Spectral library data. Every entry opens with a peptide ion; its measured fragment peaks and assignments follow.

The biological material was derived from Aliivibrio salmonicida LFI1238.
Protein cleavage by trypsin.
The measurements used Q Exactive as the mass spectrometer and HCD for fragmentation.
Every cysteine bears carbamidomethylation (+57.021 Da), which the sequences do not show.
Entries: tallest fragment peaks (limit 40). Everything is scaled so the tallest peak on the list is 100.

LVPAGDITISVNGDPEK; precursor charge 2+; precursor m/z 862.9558
[120.08]=5
[129.10]=11 "y1-H2O"
[130.09]=6 "y1-NH3"
[136.08]=10
[141.10]=32 "internal PA-CO"
[147.11]=13 "y1"
[169.10]=35 "internal PA"
[185.16]=32 "a2"
[200.14]=12
[213.16]=10 "b2"
[226.12]=20 "internal PAG"
[227.10]=12 "internal PE"
[244.09]=7 "internal AGD"
[258.14]=6 "y2-H2O"
[295.14]=6
[323.14]=8
[341.15]=100 "internal PAGD"
[355.20]=6 "y3-H2O"
[373.21]=81 "y3"
[426.23]=20
[454.23]=25 "internal PAGDI"
[473.20]=6
[537.27]=16
[545.26]=8 "y5"
[555.28]=12 "internal PAGDIT"
[601.33]=6
[650.35]=12
[659.30]=20 "y6"
[668.36]=7
[756.88]=41 "y15(2+)"
[758.37]=12 "y7"
[845.40]=51 "y8"
[886.52]=6
[958.48]=24 "y9"
[1059.53]=53 "y10"
[1140.55]=13
[1172.62]=16 "y11"
[1344.67]=22 "y13"
[1415.70]=13 "y14"
[1512.76]=10 "y15"
Chance of being right: 0.99